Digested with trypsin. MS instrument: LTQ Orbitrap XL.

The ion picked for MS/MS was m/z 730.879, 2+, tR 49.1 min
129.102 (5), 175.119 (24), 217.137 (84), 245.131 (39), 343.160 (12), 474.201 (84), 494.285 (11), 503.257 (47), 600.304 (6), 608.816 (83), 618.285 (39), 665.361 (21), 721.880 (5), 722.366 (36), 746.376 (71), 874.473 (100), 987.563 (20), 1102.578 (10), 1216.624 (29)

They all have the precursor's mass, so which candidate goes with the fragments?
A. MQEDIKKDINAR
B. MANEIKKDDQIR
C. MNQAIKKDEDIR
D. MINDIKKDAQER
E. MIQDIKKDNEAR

D, i.e. MINDIKKDAQER.

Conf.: 99%
Interpreted peaks: y1 175.12, y4 503.26, y5 618.29, y6 746.38, y7 874.47, y8 987.56, y8++ 494.29, y9 1102.58, y10 1216.62, y10++ 608.82, y11++ 665.36, b2 245.13, b4 474.20, y10-NH3++ 600.30, a2 217.14, prec-H2O++ 721.88, prec-NH3++ 722.37, int IND 343.16